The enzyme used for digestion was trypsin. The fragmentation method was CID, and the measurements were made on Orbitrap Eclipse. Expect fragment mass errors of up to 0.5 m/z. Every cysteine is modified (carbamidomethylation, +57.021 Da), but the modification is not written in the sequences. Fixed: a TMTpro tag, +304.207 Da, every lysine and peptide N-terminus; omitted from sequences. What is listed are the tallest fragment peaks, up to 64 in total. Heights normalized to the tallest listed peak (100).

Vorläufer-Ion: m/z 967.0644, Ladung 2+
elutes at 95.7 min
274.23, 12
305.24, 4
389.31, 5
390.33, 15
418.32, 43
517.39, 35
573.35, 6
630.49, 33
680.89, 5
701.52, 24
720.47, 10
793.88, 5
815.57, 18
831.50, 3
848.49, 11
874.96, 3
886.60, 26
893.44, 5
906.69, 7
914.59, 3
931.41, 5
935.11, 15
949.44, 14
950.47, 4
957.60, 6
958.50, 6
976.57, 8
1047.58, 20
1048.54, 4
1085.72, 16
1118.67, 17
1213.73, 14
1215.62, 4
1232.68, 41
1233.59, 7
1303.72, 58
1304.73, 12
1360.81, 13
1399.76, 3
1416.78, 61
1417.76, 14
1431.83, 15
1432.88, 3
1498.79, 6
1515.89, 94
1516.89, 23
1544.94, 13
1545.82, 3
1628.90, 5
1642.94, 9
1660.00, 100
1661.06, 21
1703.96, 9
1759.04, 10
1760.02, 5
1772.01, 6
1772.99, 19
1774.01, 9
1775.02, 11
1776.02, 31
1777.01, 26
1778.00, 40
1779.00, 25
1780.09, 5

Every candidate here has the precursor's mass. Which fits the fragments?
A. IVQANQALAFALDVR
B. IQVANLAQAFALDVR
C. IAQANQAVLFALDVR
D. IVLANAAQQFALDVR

The answer is D. The b and y ion matches total 15 for A, 12 for B, 12 for C and 26 for D.

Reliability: secure
Peak annotations: 274.23 = y2+, 389.31 = y3+, 390.33 = a1+, 418.32 = b1+, 517.39 = b2+, 573.35 = y5+, 630.49 = b3+, 701.52 = b4+, 720.47 = y6+, 815.57 = b5+, 831.50 = y7-NH3+, 848.49 = y7+, 886.60 = b6+, 957.60 = b7+, 958.50 = y8-H2O+, 976.57 = y8+, 1047.58 = y9+, 1048.54 = y9+ iso1, 1085.72 = b8+, 1118.67 = y10+, 1213.73 = b9+, 1215.62 = y11-NH3+, 1232.68 = y11+, 1233.59 = y11+ iso1, 1303.72 = y12+, 1304.73 = y12+ iso1, 1360.81 = b10+, 1399.76 = y13-NH3+, 1416.78 = y13+, 1417.76 = y13+ iso1, 1431.83 = b11+, 1432.88 = b11+ iso1, 1498.79 = y14-NH3+, 1515.89 = y14+, 1516.89 = y14+ iso1, 1544.94 = b12+, 1545.82 = b12+ iso1, 1642.94 = b13-NH3+, 1660.00 = b13+, 1661.06 = b13+ iso1, 1759.04 = b14+, 1760.02 = b14+ iso1